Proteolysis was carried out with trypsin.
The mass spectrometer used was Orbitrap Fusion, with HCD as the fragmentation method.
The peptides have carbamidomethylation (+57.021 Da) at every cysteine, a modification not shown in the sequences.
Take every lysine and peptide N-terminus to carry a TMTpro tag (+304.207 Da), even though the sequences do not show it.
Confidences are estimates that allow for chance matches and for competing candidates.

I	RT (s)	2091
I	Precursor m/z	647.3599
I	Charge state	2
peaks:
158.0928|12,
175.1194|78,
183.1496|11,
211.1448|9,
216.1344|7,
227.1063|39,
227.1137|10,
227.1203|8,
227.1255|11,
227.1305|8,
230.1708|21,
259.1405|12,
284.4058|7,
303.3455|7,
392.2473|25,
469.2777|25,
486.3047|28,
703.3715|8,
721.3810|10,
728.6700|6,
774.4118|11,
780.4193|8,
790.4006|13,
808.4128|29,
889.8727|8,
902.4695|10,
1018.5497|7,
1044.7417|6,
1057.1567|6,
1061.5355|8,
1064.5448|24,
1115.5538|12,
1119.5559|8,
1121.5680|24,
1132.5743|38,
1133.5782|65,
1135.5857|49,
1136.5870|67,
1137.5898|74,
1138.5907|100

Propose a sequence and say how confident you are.
SQGGSSPLTR (prob. 0.99)

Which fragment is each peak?
y1-NH3 at 158.0928 | y1 at 175.1194 | y2-NH3 at 259.1405 | b1 at 392.2473 | y4-NH3 at 469.2777 | y4 at 486.3047 | b5-H2O at 703.3715 | b5 at 721.3810 | y8 at 774.4118 | a6 at 780.4193 | b6-H2O at 790.4006 | b6 at 808.4128 | y9 at 902.4695 | b8 at 1018.5497

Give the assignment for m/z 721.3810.
mz=721.3810; ion=b5; description=the first 5 residues (SQGGS), charge 1+

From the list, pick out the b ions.
b1, b5, b6 and b8.